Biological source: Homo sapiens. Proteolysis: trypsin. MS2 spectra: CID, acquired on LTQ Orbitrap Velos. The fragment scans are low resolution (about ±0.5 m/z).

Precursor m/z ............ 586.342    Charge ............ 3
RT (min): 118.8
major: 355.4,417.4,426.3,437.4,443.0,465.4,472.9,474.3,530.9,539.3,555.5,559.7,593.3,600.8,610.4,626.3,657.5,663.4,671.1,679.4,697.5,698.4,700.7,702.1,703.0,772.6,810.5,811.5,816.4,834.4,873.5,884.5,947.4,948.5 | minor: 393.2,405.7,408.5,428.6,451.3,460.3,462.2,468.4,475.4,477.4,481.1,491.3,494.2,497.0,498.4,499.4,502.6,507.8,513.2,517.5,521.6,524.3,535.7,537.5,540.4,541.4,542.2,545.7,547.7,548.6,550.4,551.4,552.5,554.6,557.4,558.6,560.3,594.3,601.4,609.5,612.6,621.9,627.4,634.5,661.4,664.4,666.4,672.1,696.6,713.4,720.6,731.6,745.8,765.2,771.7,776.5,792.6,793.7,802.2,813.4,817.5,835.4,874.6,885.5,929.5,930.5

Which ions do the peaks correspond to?
426.3	y4
539.3	y5 +I
626.3	y6 +S
697.5	y7 +A
810.5	y8 +I
405.7	y8++
494.2	b4
593.3	b5 +V
834.4	b8 +PGS
947.4	b9 +L
474.3	b9++
530.9	b10++ +I
702.1	b14++
679.4	y7-H2O
816.4	b8-H2O
465.4	b9-H2O++
600.8	b12-H2O++
657.5	b13-H2O++
540.4	y5 M+1
594.3	b5 M+1
627.4	y6 M+1
698.4	y7 M+1
811.5	y8 M+1
817.5	b8-H2O M+1
835.4	b8 M+1
948.5	b9 M+1

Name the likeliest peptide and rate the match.
- NHEIVPGSLIASIASLK[+8.0142] - firm

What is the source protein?
Serine/threonine-protein kinase RIO2 (RIOK2, Q9BVS4), residues 29 to 45.